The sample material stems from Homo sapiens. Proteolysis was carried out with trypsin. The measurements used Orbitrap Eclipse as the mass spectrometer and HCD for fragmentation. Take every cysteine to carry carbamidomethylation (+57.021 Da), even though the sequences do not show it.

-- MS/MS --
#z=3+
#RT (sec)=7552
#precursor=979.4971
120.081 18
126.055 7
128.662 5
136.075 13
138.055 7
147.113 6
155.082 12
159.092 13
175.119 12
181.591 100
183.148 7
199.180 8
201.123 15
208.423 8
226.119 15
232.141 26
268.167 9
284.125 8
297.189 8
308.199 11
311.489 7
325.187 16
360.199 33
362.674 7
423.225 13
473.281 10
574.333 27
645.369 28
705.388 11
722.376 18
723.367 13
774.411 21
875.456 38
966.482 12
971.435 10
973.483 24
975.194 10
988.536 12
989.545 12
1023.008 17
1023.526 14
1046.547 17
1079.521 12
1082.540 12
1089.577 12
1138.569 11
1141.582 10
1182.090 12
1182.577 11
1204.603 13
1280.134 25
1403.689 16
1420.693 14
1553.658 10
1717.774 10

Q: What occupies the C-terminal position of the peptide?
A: That is arginine (R).

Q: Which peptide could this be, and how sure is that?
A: NPLPPIDLADIEDLSEDTLTEATLQGR (99%)

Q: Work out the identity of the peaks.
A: 175.119 [y1], 232.141 [y2], 297.189 [a3], 308.199 [PLP internal], 325.187 [b3], 360.199 [y3], 423.225 [PPID internal], 473.281 [y4], 574.333 [y5], 645.369 [y6], 774.411 [y7], 875.456 [y8], 973.483 [p-H2O+++], 988.536 [y9], 989.545 [y9 13C], 1046.547 [b10], 1089.577 [y10], 1204.603 [y11], 1403.689 [b13], 1420.693 [y13]

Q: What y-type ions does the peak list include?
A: y1, y2, y3, y4, y5, y6, y7, y8, y9, y10, y11 and y13.